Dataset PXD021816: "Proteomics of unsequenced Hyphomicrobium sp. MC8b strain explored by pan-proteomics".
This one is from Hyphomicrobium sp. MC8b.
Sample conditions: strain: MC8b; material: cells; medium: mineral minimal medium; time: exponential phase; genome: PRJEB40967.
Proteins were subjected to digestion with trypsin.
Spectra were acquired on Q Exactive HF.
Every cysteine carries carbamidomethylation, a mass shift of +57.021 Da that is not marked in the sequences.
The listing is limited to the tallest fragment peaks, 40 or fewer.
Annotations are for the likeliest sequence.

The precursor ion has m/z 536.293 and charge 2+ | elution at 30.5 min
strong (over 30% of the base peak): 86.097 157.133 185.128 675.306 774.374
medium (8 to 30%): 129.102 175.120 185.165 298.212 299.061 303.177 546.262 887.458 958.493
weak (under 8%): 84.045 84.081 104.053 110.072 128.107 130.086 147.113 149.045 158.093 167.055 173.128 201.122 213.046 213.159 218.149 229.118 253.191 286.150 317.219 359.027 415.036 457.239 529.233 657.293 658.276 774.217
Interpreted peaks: immonium E-H2O 84.045, immonium L/I 86.097, a2 157.133, y1-NH3 158.093, y1 175.120, b2 185.128, internal LV-CO 185.165, internal VE-CO 201.122, internal LV 213.159, internal VE 229.118, y2-NH3 286.150, b3 298.212, y2 303.177, y4-NH3 529.233, y4 546.262, y5-H2O 657.293, y5-NH3 658.276, y5 675.306, y6 774.374, y7 887.458, y8 958.493
Peptide: IALVENEQR (prob. 99%)
PTMs: none
Chemical formula: C45H78N14O16
Calculated mass: 1070.5720 Da
Intensity explained: 81%
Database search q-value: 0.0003
Observed mass: 1070.571 Da